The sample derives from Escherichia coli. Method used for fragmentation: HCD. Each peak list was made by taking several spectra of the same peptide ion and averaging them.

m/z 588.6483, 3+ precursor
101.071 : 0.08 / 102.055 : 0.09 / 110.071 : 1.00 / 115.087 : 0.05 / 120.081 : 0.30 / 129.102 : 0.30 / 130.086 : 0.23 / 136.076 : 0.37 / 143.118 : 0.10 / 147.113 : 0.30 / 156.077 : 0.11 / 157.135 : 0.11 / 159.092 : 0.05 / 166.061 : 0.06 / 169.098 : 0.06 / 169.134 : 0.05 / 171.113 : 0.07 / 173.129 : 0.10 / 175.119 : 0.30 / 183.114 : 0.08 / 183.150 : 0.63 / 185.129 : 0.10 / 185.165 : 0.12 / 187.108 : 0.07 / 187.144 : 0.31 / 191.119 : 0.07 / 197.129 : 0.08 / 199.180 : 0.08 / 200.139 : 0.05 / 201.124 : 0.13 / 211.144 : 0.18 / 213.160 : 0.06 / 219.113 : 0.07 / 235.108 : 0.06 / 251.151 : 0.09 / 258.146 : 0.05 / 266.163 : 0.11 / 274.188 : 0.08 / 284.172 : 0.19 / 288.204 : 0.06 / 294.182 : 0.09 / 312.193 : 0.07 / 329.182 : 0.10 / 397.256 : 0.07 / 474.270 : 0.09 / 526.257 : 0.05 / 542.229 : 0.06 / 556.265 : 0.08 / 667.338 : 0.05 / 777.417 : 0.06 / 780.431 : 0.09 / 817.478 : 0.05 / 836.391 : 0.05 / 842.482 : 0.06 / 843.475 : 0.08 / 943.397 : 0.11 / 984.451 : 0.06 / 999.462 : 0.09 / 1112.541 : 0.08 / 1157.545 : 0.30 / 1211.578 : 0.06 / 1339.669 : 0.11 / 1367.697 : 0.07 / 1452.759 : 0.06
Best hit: PLTINLLYNTSDLHK with a sodium ion in place of a proton (+21.982 Da); the site is not settled, 0.99
Protein's organism: Escherichia coli
Peak assignments:
101.071 : 0.08 [?] / 102.055 : 0.09 [?] / 110.071 : 1.00 [immonium H] / 115.087 : 0.05 [?] / 120.081 : 0.30 [?] / 129.102 : 0.30 [y1-H2O] / 130.086 : 0.23 [y1-NH3] / 136.076 : 0.37 [immonium Y] / 143.118 : 0.10 [?] / 147.113 : 0.30 [y1] / 156.077 : 0.11 [?] / 157.135 : 0.11 [?] / 159.092 : 0.05 [?] / 166.061 : 0.06 [?] / 169.098 : 0.06 [?] / 169.134 : 0.05 [?] / 171.113 : 0.07 [?] / 173.129 : 0.10 [?] / 175.119 : 0.30 [?] / 183.114 : 0.08 [?] / 183.150 : 0.63 [a2] / 185.129 : 0.10 [?] / 185.165 : 0.12 [?] / 187.108 : 0.07 [?] / 187.144 : 0.31 [?] / 191.119 : 0.07 [?] / 197.129 : 0.08 [?] / 199.180 : 0.08 [?] / 200.139 : 0.05 [?] / 201.124 : 0.13 [?] / 211.144 : 0.18 [b2] / 213.160 : 0.06 [?] / 219.113 : 0.07 [?] / 235.108 : 0.06 [?] / 251.151 : 0.09 [internal LH] / 258.146 : 0.05 [?] / 266.163 : 0.11 [y2-H2O] / 274.188 : 0.08 [?] / 284.172 : 0.19 [y2] / 288.204 : 0.06 [?] / 294.182 : 0.09 [b3-H2O] / 312.193 : 0.07 [b3] / 329.182 : 0.10 [internal TIN] / 397.256 : 0.07 [y3] / 474.270 : 0.09 [?] / 526.257 : 0.05 [?] / 542.229 : 0.06 [?] / 556.265 : 0.08 [?] / 667.338 : 0.05 [?] / 777.417 : 0.06 [y13++] / 780.431 : 0.09 [?] / 817.478 : 0.05 [?] / 836.391 : 0.05 [y7] / 842.482 : 0.06 [?] / 843.475 : 0.08 [?] / 943.397 : 0.11 [?] / 984.451 : 0.06 [?] / 999.462 : 0.09 [y8] / 1112.541 : 0.08 [y9] / 1157.545 : 0.30 [?] / 1211.578 : 0.06 [?] / 1339.669 : 0.11 [y11] / 1367.697 : 0.07 [b12] / 1452.759 : 0.06 [y12]